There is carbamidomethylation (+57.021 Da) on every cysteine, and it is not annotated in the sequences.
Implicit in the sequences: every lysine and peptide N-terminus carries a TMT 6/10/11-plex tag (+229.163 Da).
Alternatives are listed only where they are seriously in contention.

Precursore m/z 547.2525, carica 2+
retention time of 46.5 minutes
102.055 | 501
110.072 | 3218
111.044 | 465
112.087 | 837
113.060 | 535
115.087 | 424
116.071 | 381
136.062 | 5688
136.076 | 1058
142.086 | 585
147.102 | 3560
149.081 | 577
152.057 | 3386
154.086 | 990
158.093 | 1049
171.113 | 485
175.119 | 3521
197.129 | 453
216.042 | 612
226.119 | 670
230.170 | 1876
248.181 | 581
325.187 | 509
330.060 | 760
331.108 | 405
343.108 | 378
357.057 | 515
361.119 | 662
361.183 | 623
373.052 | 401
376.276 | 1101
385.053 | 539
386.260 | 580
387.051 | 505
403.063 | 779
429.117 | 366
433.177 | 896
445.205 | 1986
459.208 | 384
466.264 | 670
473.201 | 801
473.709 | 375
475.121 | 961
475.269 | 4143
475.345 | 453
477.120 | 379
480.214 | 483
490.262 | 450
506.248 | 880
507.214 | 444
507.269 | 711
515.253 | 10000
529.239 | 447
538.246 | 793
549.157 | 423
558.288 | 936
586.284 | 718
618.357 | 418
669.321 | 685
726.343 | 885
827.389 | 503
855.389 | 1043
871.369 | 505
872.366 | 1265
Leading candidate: unknown
Precursor neutral mass: 1092.490 Da

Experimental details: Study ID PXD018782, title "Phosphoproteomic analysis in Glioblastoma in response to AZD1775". Source species: Homo sapiens. Experimental condition: strain: patient-derived xenograft line GBM22; material: glioblastoma xenograft tumour tissue; health: glioblastoma; method: TMT6plex labelling. The peptides come from proteins digested with trypsin. Fragmented using HCD.